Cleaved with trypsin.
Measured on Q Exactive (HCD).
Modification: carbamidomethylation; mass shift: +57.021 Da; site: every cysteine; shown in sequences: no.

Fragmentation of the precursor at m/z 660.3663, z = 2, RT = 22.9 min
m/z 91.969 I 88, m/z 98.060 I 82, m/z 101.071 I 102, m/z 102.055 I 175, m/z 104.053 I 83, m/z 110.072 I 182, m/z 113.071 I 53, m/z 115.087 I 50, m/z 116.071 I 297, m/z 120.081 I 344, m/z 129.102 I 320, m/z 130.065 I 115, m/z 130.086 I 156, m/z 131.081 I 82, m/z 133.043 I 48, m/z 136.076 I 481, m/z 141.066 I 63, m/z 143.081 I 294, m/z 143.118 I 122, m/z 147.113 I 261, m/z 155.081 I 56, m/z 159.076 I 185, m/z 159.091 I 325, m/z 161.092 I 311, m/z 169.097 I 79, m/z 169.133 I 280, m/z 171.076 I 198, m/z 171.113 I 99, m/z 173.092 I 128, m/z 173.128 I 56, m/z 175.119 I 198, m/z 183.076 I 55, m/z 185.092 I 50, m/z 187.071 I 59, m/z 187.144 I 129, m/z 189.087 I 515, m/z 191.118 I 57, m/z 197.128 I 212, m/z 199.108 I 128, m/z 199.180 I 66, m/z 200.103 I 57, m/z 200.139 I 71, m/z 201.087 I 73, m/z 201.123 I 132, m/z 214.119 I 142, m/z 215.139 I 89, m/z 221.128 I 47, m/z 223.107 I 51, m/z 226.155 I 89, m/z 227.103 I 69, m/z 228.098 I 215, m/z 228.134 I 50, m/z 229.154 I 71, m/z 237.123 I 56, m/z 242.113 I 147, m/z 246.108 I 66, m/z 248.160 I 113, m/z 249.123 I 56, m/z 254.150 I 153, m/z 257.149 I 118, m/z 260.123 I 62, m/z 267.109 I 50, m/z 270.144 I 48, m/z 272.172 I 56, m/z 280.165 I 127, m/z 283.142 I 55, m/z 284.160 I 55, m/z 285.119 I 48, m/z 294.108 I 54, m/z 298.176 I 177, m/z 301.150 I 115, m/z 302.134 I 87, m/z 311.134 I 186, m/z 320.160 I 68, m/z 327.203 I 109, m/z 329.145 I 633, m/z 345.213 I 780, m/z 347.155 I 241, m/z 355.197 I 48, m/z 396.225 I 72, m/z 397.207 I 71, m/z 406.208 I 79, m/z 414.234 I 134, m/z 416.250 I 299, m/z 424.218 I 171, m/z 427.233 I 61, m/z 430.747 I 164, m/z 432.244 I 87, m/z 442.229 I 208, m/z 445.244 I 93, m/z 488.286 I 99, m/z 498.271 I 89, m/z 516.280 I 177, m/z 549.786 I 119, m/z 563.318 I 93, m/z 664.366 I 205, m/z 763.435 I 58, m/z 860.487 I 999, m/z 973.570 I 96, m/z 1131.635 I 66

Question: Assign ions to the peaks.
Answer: 120.081 -> F immonium | 129.102 -> y1-H2O | 130.086 -> y1-NH3 | 131.081 -> TG-CO internal | 141.066 -> TG-H2O internal | 147.113 -> y1 | 159.076 -> TG internal | 161.092 -> a2 | 169.097 -> AP internal | 169.133 -> PV-CO internal | 171.076 -> b2-H2O | 171.113 -> PT-CO internal | 173.128 -> VT-CO internal | 187.144 -> TL-CO internal | 189.087 -> b2 | 197.128 -> PV internal | 199.108 -> PT internal | 201.123 -> VT internal | 215.139 -> TL internal | 221.128 -> TF-CO internal | 228.098 -> b3-H2O | 242.113 -> TGT-H2O internal | 246.108 -> b3 | 248.160 -> y2 | 249.123 -> TF internal | 260.123 -> TGT internal | 270.144 -> APT internal | 280.165 -> PVT-H2O internal | 298.176 -> PVT internal | 320.160 -> TFA internal | 327.203 -> y3-H2O | 329.145 -> b4-H2O | 345.213 -> y3 | 347.155 -> b4 | 416.250 -> y4 | 430.747 -> y8++ | 442.229 -> b5-H2O | 445.244 -> PVTF internal | 516.280 -> PVTFA internal | 563.318 -> y5 | 664.366 -> y6 | 763.435 -> y7 | 860.487 -> y8 | 973.570 -> y9 | 1131.635 -> y11

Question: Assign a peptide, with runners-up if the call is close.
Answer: STGTLPVTFAPTK
Est. probability: 0.99

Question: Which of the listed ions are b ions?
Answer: b2, b3 and b4.

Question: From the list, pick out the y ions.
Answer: y1, y2, y3, y4, y5, y6, y7, y8, y9 and y11.